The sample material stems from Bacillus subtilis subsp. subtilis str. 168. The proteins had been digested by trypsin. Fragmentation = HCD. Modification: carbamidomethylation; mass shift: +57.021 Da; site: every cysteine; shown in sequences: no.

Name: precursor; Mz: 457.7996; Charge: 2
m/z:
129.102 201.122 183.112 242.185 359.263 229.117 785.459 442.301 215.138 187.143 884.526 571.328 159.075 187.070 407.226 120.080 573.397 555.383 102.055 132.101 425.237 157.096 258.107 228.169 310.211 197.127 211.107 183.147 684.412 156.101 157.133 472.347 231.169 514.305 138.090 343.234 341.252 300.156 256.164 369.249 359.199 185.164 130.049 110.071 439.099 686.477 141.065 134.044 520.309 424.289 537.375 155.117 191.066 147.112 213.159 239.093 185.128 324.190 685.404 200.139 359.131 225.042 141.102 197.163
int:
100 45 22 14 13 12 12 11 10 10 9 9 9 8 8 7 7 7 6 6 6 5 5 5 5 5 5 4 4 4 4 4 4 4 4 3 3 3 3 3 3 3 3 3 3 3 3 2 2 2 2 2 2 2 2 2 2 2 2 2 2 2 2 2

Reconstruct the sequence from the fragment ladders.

The 2+ precursor at m/z 457.7996 corresponds to a neutral mass of 913.585 Da.

Stepping through the y ions from the C-terminus, beginning from water plus a proton (19.018):
y1 132.101: +113.083 = L/I
y2 231.169: +99.068 = V
y3 359.263: +128.094 = K
y4 472.347: +113.084 = L/I
y5 573.397: +101.050 = T
y6 686.477: +113.080 = L/I
Mass difference, last y ion to MH+: 228.11 = a gap consistent with D + L/I, or E + V

Together the steps give [228.11 Da]LTLKVL, with each open stretch written as its mass. I and L are not distinguished.

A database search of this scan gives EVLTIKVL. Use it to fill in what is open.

228.11 Da is EV, whose residues add up to 228.111.
Total: 913.585 Da calculated, 913.585 Da from the precursor.

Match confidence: 99%
Annotation:
- a1, 102.055
- y1, 132.101
- a2, 201.122
- b2-H2O, 211.107
- y2-H2O, 213.159
- b2, 229.117
- y2, 231.169
- b3-H2O, 324.190
- y3-H2O, 341.252
- internal-TIK, 343.234
- y3, 359.263
- b4-H2O, 425.237
- internal-TIKV, 442.301
- y4, 472.347
- y5-H2O, 555.383
- y5, 573.397
- y6, 686.477